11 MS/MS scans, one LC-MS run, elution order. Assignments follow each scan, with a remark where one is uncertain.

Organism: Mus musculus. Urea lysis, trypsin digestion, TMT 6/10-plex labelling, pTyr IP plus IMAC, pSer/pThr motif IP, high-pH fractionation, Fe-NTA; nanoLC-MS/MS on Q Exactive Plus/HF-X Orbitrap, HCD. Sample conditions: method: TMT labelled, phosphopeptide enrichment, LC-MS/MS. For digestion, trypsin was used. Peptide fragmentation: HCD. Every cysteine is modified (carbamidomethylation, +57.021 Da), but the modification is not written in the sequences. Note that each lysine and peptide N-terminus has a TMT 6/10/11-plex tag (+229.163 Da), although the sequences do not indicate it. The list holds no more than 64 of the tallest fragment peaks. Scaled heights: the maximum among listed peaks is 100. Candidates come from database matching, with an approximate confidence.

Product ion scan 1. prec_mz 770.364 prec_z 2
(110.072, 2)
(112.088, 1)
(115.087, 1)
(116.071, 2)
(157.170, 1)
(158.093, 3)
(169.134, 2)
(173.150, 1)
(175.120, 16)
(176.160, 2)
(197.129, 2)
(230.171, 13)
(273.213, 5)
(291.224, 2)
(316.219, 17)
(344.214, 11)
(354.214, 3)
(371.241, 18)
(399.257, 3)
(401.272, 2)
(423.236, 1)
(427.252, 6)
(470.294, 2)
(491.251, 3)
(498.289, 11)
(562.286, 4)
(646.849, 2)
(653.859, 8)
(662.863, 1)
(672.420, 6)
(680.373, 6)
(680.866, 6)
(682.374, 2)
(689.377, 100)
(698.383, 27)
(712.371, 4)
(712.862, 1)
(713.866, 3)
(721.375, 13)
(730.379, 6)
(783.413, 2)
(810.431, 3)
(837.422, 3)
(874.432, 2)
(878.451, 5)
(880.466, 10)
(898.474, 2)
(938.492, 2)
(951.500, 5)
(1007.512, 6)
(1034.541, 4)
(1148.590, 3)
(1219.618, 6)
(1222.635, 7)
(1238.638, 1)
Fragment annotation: 175.120 is y(1), 371.241 is y(3), 344.214 is b(1), 491.251 is b(2), 562.286 is b(3), 874.432 is b(6), 158.093 is y(1)-NH3, 354.214 is y(3)-NH3, 783.413 is y(7)-H3PO4, 880.466 is y(8)-H3PO4, 951.500 is y(9)-H3PO4, 427.252 is b(2)-CH4SO, 498.289 is b(3)-CH4SO, 682.374 is b(5)-CH4SO, 810.431 is b(6)-CH4SO, 938.492 is b(7)-CH4SO, 316.219 is a(1), 721.375 is precursor-H3PO4^2, 112.088 is imm(R-NH3), 230.171 is intact tag
Top candidate: NM[+15.9949]APSQQS[+79.9663]PVR
P(correct): 0.98
Alternatives: none in contention
Observed mass: 1538.713 Da

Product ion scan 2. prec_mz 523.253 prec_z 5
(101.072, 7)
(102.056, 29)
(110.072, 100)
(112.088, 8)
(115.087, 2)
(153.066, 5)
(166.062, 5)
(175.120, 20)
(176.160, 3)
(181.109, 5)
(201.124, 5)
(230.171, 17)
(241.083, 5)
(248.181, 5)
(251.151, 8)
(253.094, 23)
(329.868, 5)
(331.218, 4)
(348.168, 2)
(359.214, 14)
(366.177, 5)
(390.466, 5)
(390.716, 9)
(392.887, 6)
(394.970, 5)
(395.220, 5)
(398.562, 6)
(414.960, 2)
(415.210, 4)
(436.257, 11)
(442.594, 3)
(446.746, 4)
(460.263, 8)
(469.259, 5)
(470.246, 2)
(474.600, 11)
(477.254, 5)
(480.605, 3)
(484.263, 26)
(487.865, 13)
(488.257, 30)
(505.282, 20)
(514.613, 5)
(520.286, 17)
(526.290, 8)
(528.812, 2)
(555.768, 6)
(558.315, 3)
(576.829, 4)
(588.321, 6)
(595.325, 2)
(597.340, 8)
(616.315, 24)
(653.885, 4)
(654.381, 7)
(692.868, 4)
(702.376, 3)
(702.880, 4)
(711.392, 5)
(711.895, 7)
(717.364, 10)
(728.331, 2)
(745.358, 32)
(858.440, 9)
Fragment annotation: 175.120 is y(1), 331.218 is y(3)^2, 359.214 is b(1), 488.257 is b(2), 616.315 is b(3), 745.358 is b(4), 858.440 is b(5), 555.768 is b(7)^2, 470.246 is b(2)-H2O, 728.331 is b(4)-NH3, 460.263 is a(2), 588.321 is a(3), 717.364 is a(4), 251.151 is int(LH), 253.094 is int(HD), 366.177 is int(LHD), 101.072 is imm(Q), 102.056 is imm(E), 110.072 is imm(H), 112.088 is imm(R-NH3), 230.171 is intact tag
Top candidate: EEQELHDIHS[+79.9663]TRS[+79.9663]KER
P(correct): 0.40
Alternatives: EEQELHDIHST[+79.9663]RS[+79.9663]KER (0.30); EEQELHDIHS[+79.9663]T[+79.9663]RSKER (0.25)
Same sequence; the site is what is uncertain.
Observed mass: 2611.229 Da

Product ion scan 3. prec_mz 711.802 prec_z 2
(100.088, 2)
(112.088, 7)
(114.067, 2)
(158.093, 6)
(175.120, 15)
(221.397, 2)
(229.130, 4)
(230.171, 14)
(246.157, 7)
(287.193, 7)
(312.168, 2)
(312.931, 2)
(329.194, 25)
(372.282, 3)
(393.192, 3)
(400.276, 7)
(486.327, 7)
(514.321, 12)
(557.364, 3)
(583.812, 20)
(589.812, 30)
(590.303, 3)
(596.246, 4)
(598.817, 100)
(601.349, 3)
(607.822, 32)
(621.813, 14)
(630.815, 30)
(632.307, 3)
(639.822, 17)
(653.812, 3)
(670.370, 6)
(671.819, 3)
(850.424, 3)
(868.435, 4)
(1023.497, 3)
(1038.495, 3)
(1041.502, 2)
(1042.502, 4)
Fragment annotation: 175.120 is y(1), 246.157 is y(2), 393.192 is y(3), 287.193 is b(1), 400.276 is b(2), 514.321 is b(3), 601.349 is b(4), 158.093 is y(1)-NH3, 229.130 is y(2)-NH3, 329.194 is y(3)-CH4SO, 670.370 is b(5)-H3PO4, 372.282 is a(2), 486.327 is a(3), 112.088 is imm(R-NH3), 230.171 is intact tag
Top candidate: GLNSS[+79.9663]M[+15.9949]DM[+15.9949]AR
P(correct): 0.95
Alternatives: GLNS[+79.9663]SM[+15.9949]DM[+15.9949]AR (0.05)
Same sequence; the site is what is uncertain.
Observed mass: 1421.589 Da

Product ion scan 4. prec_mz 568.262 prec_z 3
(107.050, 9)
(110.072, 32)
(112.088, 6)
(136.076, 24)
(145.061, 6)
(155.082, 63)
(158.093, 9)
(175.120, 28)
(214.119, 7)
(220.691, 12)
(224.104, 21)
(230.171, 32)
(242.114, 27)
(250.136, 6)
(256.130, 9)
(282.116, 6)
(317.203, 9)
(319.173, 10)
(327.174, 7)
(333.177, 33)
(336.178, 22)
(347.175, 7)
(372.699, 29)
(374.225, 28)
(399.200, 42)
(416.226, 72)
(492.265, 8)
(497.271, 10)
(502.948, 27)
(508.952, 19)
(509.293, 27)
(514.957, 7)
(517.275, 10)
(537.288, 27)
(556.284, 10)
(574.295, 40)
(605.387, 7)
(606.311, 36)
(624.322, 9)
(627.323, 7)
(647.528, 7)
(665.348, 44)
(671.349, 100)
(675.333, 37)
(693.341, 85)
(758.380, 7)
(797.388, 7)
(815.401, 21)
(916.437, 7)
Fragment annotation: 175.120 is y(1), 319.173 is y(3), 416.226 is y(4), 517.275 is y(5), 574.295 is y(6), 671.349 is y(7), 336.178 is y(7)^2, 758.380 is y(8), 815.401 is y(9), 317.203 is b(1), 374.225 is b(2), 537.288 is b(3), 624.322 is b(4), 158.093 is y(1)-NH3, 399.200 is y(4)-NH3, 250.136 is y(5)-H2O^2, 556.284 is y(6)-H2O, 327.174 is y(7)-H2O^2, 797.388 is y(9)-H2O, 606.311 is b(4)-H2O, 693.341 is b(5)-H3PO4, 509.293 is a(3), 145.061 is int(GS), 155.082 is int(PG), 224.104 is int(PGS-H2O), 242.114 is int(PGS), 256.130 is int(PGT), 112.088 is imm(R-NH3), 136.076 is imm(Y), 230.171 is intact tag
Top candidate: SGYSS[+79.9663]PGSPGTPGSR
P(correct): 0.90
Alternatives: SGYS[+79.9663]SPGSPGTPGSR (0.05)
Same sequence; the site is what is uncertain.
Observed mass: 1701.764 Da

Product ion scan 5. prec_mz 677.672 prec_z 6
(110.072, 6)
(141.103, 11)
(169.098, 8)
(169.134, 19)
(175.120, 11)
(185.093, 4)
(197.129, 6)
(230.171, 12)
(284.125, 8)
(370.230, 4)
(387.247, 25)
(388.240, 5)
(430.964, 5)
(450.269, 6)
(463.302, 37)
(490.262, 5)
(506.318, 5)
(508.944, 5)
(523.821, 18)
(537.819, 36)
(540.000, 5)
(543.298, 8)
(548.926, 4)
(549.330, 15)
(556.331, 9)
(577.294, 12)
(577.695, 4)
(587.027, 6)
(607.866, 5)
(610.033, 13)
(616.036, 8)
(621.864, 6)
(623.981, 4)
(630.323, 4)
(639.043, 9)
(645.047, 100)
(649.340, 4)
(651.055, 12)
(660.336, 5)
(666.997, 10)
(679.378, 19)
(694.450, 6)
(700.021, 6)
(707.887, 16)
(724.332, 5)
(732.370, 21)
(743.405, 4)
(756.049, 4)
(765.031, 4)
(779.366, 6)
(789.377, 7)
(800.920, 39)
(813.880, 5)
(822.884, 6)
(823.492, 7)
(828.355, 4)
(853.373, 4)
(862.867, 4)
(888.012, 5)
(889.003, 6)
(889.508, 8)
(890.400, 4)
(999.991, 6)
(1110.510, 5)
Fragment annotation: 175.120 is y(1), 387.247 is y(5)^2, 765.031 is y(19)^3, 388.240 is b(2), 556.331 is b(4), 537.819 is b(9)^2, 621.864 is b(11)^2, 679.378 is b(12)^2, 707.887 is b(13)^2, 743.405 is b(14)^2, 800.920 is b(15)^2, 450.269 is y(7)-H3PO4^2, 543.298 is y(9)-H3PO4^2, 649.340 is y(11)-H3PO4^2, 999.991 is y(17)-H3PO4^2, 370.230 is b(2)-H2O, 889.508 is b(7)-NH3, 284.125 is int(PAD), 230.171 is intact tag
Top candidate: ASAPRPPPAPADGADPAPVEESEARPDGEGS[+79.9663]PSKGR
P(correct): 0.85
Alternatives: ASAPRPPPAPADGADPAPVEESEARPDGEGSPS[+79.9663]KGR (0.05)
Same sequence; the site is what is uncertain.
Observed mass: 4059.988 Da

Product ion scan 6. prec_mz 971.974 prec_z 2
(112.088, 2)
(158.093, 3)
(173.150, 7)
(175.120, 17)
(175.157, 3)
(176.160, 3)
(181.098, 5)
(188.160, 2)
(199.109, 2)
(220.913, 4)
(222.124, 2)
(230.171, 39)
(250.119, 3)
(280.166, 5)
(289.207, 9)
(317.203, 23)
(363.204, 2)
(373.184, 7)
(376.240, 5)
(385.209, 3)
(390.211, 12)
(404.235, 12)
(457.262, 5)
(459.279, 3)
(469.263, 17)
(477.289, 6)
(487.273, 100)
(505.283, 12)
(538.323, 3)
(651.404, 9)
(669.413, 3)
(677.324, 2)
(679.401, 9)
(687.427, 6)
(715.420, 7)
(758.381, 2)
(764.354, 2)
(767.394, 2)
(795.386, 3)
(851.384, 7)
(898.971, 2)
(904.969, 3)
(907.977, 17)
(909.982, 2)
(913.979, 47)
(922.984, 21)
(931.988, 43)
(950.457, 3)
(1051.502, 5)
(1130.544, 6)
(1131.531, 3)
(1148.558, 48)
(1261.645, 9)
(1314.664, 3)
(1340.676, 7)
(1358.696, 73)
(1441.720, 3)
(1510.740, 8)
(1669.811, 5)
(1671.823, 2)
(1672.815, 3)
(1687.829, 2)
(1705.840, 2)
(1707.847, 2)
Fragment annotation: 175.120 is y(1), 390.211 is y(3), 677.324 is y(6), 764.354 is y(7), 851.384 is y(8), 950.457 is y(9), 1051.502 is y(10), 1148.558 is y(11), 1261.645 is y(12), 1358.696 is y(13), 317.203 is b(1), 404.235 is b(2), 795.386 is b(5), 158.093 is y(1)-NH3, 373.184 is y(3)-NH3, 1130.544 is y(11)-H2O, 1131.531 is y(11)-NH3, 1340.676 is y(13)-H2O, 1441.720 is y(14)-H3PO4, 487.273 is b(3)-H3PO4, 289.207 is a(1), 376.240 is a(2), 767.394 is a(5), 922.984 is precursor-H3PO4^2, 181.098 is int(PT-H2O), 199.109 is int(PT), 385.209 is int(PTVS), 112.088 is imm(R-NH3), 230.171 is intact tag
Top candidate: SST[+79.9663]PLPTVSSSAENTR
P(correct): 0.99
Alternatives: none in contention
Observed mass: 1941.933 Da

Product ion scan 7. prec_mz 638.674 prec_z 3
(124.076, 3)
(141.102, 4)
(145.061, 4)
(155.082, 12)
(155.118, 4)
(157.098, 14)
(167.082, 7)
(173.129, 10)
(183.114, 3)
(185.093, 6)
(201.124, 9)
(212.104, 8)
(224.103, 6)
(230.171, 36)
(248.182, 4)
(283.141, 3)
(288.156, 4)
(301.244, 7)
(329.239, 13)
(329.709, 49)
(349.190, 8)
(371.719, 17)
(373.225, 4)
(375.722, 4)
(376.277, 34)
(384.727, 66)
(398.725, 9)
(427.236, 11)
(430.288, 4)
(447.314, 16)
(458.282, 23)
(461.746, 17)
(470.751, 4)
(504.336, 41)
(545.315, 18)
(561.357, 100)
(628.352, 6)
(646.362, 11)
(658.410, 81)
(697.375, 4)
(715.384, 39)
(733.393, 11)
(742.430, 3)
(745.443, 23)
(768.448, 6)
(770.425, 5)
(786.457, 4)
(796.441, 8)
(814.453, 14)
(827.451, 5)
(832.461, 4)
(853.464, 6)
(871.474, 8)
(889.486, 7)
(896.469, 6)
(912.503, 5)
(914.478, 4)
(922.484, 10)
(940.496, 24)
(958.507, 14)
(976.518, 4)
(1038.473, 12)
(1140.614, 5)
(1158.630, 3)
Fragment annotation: 376.277 is y(1), 447.314 is y(2), 504.336 is y(3), 561.357 is y(4), 658.410 is y(5), 329.709 is y(5)^2, 745.443 is y(6), 373.225 is y(6)^2, 329.239 is b(1), 458.282 is b(2), 545.315 is b(3), 646.362 is b(4), 733.393 is b(5), 832.461 is b(6), 889.486 is b(7), 628.352 is b(4)-H2O, 715.384 is b(5)-H2O, 814.453 is b(6)-H2O, 871.474 is b(7)-H2O, 958.507 is b(8)-H3PO4, 1038.473 is b(8)-H2O, 1158.630 is b(10)-H3PO4, 301.244 is a(1), 430.288 is a(2), 155.082 is int(PG), 157.098 is int(VG), 167.082 is int(SP-H2O), 173.129 is int(IS-CO), 183.114 is int(IS-H2O), 185.093 is int(SP), 201.124 is int(IS), 212.104 is int(PGG), 283.141 is int(PGGA), 288.156 is int(TSV), 230.171 is intact tag
Top candidate: VESTSVGS[+79.9663]ISPGGAK
P(correct): 0.90
Alternatives: VESTSVGSIS[+79.9663]PGGAK (0.05)
Same sequence; the site is what is uncertain.
Observed mass: 1913.000 Da

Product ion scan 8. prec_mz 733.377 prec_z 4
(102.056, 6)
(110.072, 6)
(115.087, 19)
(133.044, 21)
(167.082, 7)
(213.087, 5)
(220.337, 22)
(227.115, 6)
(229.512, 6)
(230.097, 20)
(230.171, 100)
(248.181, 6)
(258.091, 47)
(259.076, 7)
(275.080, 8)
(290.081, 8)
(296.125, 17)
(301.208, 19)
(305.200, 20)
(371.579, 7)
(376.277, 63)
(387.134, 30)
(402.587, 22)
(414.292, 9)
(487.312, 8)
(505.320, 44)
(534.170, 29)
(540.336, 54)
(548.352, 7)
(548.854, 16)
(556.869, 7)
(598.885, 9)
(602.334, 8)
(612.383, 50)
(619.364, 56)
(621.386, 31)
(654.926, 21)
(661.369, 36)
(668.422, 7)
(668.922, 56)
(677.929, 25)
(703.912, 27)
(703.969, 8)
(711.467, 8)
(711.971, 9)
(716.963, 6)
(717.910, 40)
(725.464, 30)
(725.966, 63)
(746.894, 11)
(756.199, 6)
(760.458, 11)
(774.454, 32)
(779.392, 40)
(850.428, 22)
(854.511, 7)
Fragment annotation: 376.277 is y(1), 505.320 is y(2), 619.364 is y(3), 779.392 is y(4), 850.428 is y(5), 301.208 is b(1), 414.292 is b(2), 661.369 is b(8)^2, 717.910 is b(9)^2, 774.454 is b(10)^2, 487.312 is y(2)-H2O, 602.334 is y(3)-NH3, 540.336 is b(4)-H3PO4, 548.352 is b(7)-H3PO4^2, 612.383 is b(8)-H3PO4^2, 668.922 is b(9)-H3PO4^2, 725.464 is b(10)-H3PO4^2, 230.097 is int(PC-CO), 258.091 is int(PC), 275.080 is int(CN), 290.081 is int(CE), 387.134 is int(PCE), 534.170 is int(PCEM[+15.9949]), 102.056 is imm(E), 133.044 is imm(C(cam)), 230.171 is intact tag
Top candidate: ALGS[+79.9663]PTKQLLPCEM[+15.9949]ACNEK
P(correct): 0.98
Alternatives: none in contention
Observed mass: 2929.479 Da

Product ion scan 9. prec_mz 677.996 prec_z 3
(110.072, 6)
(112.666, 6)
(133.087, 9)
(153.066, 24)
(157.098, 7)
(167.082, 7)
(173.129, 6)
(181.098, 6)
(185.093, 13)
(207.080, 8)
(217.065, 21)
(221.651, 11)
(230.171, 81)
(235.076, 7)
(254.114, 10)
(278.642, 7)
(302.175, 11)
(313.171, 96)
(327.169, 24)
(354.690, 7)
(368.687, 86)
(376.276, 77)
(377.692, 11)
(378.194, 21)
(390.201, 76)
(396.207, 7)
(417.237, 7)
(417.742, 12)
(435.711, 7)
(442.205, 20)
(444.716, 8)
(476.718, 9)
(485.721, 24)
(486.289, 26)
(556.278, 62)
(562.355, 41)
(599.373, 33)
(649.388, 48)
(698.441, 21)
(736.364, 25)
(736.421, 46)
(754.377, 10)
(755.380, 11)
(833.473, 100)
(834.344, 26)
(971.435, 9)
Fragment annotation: 376.276 is y(1), 562.355 is y(2), 649.388 is y(3), 736.421 is y(4), 833.473 is y(5), 417.237 is y(5)^2, 390.201 is b(1), 556.278 is b(3)-H3PO4, 754.377 is b(5)-H3PO4, 834.344 is b(5)-H2O, 157.098 is int(PS-CO), 167.082 is int(PS-H2O), 185.093 is int(PS), 207.080 is int(M[+15.9949]S-CO), 217.065 is int(M[+15.9949]S-H2O), 235.076 is int(M[+15.9949]S), 230.171 is intact tag
Top candidate: CPS[+79.9663]PTM[+15.9949]SLPSSWK
P(correct): 0.99
Alternatives: none in contention
Observed mass: 2030.966 Da

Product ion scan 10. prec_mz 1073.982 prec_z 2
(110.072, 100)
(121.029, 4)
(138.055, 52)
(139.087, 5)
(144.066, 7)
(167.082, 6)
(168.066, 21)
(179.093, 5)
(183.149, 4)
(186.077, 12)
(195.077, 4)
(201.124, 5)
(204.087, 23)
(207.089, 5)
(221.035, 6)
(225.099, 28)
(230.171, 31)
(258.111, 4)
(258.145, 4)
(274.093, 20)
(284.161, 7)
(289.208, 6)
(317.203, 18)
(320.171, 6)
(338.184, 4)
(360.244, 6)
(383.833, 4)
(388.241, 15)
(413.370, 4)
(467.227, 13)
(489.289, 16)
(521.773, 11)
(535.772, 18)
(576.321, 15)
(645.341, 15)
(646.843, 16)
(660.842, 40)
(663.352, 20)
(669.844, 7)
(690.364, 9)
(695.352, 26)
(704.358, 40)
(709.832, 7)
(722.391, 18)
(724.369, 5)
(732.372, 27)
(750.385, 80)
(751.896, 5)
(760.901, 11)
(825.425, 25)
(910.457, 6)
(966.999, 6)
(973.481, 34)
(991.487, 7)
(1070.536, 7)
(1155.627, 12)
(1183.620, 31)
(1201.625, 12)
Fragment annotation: 317.203 is b(1), 388.241 is b(2), 489.289 is b(3), 576.321 is b(4), 663.352 is b(5), 750.385 is b(6), 709.832 is b(12)^2, 201.124 is y(2)-H3PO4, 645.341 is b(5)-H2O, 732.372 is b(6)-H2O, 973.481 is b(9)-H3PO4, 1070.536 is b(10)-H3PO4, 1183.620 is b(11)-H3PO4, 660.842 is b(12)-H3PO4^2, 704.358 is b(13)-H3PO4^2, 760.901 is b(14)-H3PO4^2, 825.425 is b(15)-H3PO4^2, 289.208 is a(1), 360.244 is a(2), 722.391 is a(6), 207.089 is int(HS-H2O), 225.099 is int(HS), 320.171 is int(IHS-H2O), 338.184 is int(IHS), 467.227 is int(HSLE), 110.072 is imm(H), 230.171 is intact tag
Top candidate: SATSSSPGS[+79.9663]PIHSLETS[+79.9663]L
P(correct): 0.50
Alternatives: SATSSSPGS[+79.9663]PIHSLET[+79.9663]SL (0.25); SATSSSPGSPIHS[+79.9663]LETS[+79.9663]L (0.10); SATSSSPGSPIHS[+79.9663]LET[+79.9663]SL (0.05)
Same sequence; the site is what is uncertain.
Observed mass: 2145.949 Da

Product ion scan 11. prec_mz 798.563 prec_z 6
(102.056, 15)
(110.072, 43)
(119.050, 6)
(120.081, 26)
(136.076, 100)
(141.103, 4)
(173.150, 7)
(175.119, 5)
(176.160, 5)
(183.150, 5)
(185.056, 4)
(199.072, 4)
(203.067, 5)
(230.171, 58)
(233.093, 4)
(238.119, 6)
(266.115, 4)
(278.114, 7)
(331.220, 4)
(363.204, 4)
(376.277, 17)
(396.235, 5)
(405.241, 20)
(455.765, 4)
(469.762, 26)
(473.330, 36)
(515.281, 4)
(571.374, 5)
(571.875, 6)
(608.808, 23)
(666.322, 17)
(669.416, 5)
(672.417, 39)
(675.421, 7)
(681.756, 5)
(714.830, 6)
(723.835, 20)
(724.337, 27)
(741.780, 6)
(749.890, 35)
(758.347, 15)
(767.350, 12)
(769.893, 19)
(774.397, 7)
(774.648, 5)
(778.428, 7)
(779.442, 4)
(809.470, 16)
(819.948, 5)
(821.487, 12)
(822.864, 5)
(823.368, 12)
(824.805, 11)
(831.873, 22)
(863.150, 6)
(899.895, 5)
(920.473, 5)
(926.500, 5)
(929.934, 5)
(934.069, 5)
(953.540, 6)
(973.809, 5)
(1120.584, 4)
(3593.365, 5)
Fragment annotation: 376.277 is y(1), 473.330 is y(2), 331.220 is b(1), 672.417 is b(4), 809.470 is b(5), 405.241 is b(5)^2, 469.762 is b(6)^2, 608.808 is b(8)^2, 666.322 is b(9)^2, 723.835 is b(10)^2, 767.350 is b(11)^2, 831.873 is b(12)^2, 571.374 is y(6)-H3PO4^2, 396.235 is b(5)-H2O^2, 714.830 is b(10)-H2O^2, 758.347 is b(11)-H2O^2, 822.864 is b(12)-H2O^2, 185.056 is int(DS-H2O), 203.067 is int(DS), 278.114 is int(YN), 669.416 is int(PVKD), 102.056 is imm(E), 110.072 is imm(H), 136.076 is imm(Y), 230.171 is intact tag, 571.875 is y(6)-H3PO4^2 13C, 724.337 is b(10)^2 13C
Top candidate: TLLDHEYDDDSEYNVDSYNM[+15.9949]PVKDVDKELS[+79.9663]PK
P(correct): 0.80
Alternatives: none in contention
Observed mass: 4785.334 Da